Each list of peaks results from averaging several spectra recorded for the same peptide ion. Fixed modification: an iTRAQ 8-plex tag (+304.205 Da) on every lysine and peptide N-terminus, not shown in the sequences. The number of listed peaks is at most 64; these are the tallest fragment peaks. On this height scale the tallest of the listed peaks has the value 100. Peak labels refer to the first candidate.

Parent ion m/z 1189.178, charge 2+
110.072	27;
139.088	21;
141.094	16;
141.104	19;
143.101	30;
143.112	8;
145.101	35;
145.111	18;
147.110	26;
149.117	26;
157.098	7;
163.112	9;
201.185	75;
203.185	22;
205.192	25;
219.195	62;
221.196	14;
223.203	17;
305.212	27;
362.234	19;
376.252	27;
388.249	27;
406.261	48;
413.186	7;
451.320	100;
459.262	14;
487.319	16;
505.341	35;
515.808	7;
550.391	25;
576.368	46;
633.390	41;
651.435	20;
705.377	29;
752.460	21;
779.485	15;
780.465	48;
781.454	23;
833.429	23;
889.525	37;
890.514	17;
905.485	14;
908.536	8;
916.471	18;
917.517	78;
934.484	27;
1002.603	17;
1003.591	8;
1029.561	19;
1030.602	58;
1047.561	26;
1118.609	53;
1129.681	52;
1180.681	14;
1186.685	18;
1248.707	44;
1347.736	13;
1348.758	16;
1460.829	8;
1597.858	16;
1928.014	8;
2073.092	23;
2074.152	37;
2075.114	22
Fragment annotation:
451.32,y1
550.39,y2
651.44,y3
779.49,y4
908.54,y5
1248.71,y8
1347.74,y9
1460.83,y10
1597.86,y11
406.26,b1
505.34,b2
576.37,b3
633.39,b4
780.47,b5
917.52,b6
1030.60,b7
1129.68,b8
1186.69,b9
890.51,y5-H2O
487.32,b2-H2O
905.49,b14-H2O²⁺
752.46,a5
889.53,a6
1002.60,a7
1180.68,prec-NH3²⁺
157.10,internal VG
413.19,internal PWE
110.07,Imm-H
305.21,tag ion
1003.59,a7 iso1
1348.76,y9 iso1
Ranked matches:
  TVAGFHLVGPWEQTVK (almost certain, 99%)
Modified residues: only the fixed ones
Molecular formula: C97[13C]14H173N27[15N]2O28
Calculated mass: 2376.3415 Da
Intensity explained: 52%
Bond coverage: 14 of 15
Protein match: DNA gyrase inhibitor (sbmC, P33012)
Protein positions: 12-27
Organism: Escherichia coli
Residues whose order the peaks leave open: P10-W11

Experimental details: The sample is from Escherichia coli. Dissociation method: HCD.